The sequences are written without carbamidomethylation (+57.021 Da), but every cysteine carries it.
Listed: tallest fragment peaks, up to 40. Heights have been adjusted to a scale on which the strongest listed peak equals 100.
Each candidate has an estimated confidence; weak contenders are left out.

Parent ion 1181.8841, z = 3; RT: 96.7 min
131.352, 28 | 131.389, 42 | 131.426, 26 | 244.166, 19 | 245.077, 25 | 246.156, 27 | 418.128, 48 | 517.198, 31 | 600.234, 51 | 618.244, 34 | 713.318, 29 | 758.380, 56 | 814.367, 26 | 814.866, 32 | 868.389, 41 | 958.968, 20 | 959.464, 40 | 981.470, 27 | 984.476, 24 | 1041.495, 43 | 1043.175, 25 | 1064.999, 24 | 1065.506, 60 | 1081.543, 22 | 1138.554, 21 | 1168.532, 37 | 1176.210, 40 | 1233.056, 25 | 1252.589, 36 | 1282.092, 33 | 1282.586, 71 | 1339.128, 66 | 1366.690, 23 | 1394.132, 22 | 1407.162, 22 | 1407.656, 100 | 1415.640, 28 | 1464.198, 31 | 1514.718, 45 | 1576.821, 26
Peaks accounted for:
m/z 246.156: y2 +AR
m/z 758.380: y7
m/z 984.476: y9 +PE
m/z 1041.495: y10 +G
m/z 1415.640: y14
m/z 814.367: y16^2+ +PD
m/z 1282.092: y24^2+
m/z 1407.162: y26^2+ +HI
m/z 418.128: b3 +[Acetyl]-MED
m/z 517.198: b4 +V
m/z 618.244: b5 +T
m/z 868.389: b7 +LH
m/z 981.470: b8 +I
m/z 958.968: b16^2+
m/z 1064.999: b18^2+ +PD
m/z 600.234: b5-H2O
m/z 713.318: b6-H2O
m/z 1176.210: prec-NH3^3+
m/z 245.077: int ED
m/z 814.866: y16^2+ M+1
m/z 959.464: b16^2+ M+1
m/z 1065.506: b18^2+ M+1
m/z 1282.586: y24^2+ M+1
First choice: [Acetyl]-MEDVTLHIVERPYSGFPDASSEGPEPTQGEAR
Confidence in the match: fairly confident
Mods: acetylation on the N-terminus | Formula: C152H231N41O55S | Intensity explained: 58% | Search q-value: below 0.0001 | Protein match: Caveolae-associated protein 1 (Cavin1, O54724) | Species: Mus musculus | Neutral mass: 3542.630 Da

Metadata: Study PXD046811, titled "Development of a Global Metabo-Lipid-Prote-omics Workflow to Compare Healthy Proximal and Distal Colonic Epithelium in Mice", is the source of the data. The sample is from Mus musculus. Sample conditions: genotype: wild type; health: healthy. enzyme=trypsin. MS instrument: Q Exactive HF-X | fragmentation: HCD.